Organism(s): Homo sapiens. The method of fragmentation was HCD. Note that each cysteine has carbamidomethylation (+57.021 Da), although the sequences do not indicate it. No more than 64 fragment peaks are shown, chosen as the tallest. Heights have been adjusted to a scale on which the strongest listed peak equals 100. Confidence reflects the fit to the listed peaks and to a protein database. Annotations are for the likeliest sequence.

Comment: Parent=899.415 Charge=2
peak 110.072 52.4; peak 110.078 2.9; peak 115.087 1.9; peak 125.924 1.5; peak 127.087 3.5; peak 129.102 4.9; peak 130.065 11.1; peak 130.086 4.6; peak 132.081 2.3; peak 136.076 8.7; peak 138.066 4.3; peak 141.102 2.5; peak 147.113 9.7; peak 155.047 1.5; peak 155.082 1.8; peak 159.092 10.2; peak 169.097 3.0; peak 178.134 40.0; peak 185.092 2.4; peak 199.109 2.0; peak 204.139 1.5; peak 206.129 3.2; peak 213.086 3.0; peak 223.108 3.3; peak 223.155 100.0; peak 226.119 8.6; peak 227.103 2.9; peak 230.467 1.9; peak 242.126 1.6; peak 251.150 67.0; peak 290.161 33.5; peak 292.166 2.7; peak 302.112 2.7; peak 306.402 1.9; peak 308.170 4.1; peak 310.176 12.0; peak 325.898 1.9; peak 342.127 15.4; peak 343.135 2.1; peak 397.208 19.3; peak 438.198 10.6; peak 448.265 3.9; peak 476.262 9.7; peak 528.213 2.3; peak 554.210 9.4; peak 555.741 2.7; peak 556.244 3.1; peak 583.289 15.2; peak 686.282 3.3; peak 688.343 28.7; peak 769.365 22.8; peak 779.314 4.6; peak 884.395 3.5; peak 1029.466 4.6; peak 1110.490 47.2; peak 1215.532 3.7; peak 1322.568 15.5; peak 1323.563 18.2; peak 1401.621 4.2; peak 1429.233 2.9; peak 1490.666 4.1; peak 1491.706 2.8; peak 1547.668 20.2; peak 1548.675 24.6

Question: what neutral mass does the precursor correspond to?
Using (m/z − 1.00728) × 2, the mass is 1796.815 Da.

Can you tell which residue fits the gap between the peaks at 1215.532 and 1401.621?
The difference is 186.089, which corresponds to tryptophan (W), residue mass 186.079.

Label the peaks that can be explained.
y1 at 147.113 | y2 at 310.176 | y3 at 397.208 | y4 at 583.289 | y5 at 769.365 | y6 at 884.395 | y8 at 1110.490 | y8++ at 555.741 | y10 at 1322.568 | y12 at 1490.666 | y13 at 1547.668 | b2 at 251.150 | b3 at 308.170 | b5 at 476.262 | b7 at 688.343 | b10 at 1029.466 | b11 at 1215.532 | b12 at 1401.621 | y1-H2O at 129.102 | y1-NH3 at 130.086 | y2-H2O at 292.166 | b3-H2O at 290.161 | a2 at 223.155 | a5 at 448.265 | int. GP-CO at 127.087 | int. PA-CO at 141.102 | int. GP at 155.082 | int. PA at 169.097 | int. PD-CO at 185.092 | int. PE-CO at 199.109 | int. PD at 213.086 | int. GPA at 226.119 | int. PE at 227.103 | int. DW at 302.112 | int. DPE at 342.127 | int. PDPED at 554.210 | imm H at 110.072 | imm Y at 136.076 | imm W at 159.092 | y8++ isotope at 556.244 | y10 isotope at 1323.563 | y13 isotope at 1548.675

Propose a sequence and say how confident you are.
HIGPAPDPEDWWSYK (99%)

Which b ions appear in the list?
b2, b3, b5, b7, b10, b11 and b12.

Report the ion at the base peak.
The peak at m/z 223.155 is assigned to a2, which represents the first 2 residues (HI), charge 1+, minus CO.

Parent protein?
Carbonic anhydrase-related protein 11 (CA11, O75493), residues 24 to 38.

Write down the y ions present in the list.
y1, y2, y3, y4, y5, y6, y8, y10, y12 and y13.